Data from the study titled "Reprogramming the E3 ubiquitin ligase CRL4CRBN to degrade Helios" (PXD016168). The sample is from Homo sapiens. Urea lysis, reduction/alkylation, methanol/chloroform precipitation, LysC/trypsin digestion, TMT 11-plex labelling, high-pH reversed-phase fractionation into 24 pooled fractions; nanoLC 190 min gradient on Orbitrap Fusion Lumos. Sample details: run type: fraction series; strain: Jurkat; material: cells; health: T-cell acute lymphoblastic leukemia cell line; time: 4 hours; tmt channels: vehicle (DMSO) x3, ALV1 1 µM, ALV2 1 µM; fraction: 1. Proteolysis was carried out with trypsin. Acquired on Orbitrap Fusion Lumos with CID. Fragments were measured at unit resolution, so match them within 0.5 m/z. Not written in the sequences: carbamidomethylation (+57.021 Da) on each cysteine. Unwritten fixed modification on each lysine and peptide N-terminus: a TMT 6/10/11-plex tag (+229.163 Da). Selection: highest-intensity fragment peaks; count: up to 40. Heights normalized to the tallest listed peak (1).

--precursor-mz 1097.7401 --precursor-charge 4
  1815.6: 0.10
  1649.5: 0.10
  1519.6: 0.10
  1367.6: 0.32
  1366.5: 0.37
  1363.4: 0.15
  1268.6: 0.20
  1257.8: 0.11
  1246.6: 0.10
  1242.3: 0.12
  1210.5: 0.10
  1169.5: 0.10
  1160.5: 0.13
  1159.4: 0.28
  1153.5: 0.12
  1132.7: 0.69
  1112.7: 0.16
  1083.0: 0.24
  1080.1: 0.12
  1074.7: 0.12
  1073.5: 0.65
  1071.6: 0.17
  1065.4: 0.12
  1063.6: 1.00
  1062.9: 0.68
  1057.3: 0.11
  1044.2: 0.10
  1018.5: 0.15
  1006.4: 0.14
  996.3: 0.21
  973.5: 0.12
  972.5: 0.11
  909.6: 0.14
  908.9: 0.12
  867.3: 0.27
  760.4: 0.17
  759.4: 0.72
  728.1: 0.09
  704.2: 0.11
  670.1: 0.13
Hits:
* DETEYEYSGSEEEEEEVPEQEGEPSSIVNVPGESTLR [0.90]
Formula: C181[13C]4H280N43[15N]O79
Precursor error: -0.8 ppm
Matched intensity: 48%
Bond coverage: 12 of 36
Protein match: Mitogen-activated protein kinase kinase kinase kinase 4 (MAP4K4, O95819)
Neutral mass: 4386.931 Da
Stretches of unproven order: D1-E4, G9-E11, P18-I27, N29-V30, P31-R37
Peaks accounted for:
- b4, 704.2
- y7, 759.4
- y7 isotope, 760.4
- b5, 867.3
- y9, 972.5
- b6, 996.3
- b15²⁺, 1018.5
- y20²⁺, 1062.9
- y10, 1071.6
- b16²⁺, 1083.0
- y21²⁺, 1112.7
- b17²⁺, 1132.7
- b7, 1159.4
- b7 isotope, 1160.5
- b8, 1246.6
- b11, 1519.6
- b30²⁺, 1815.6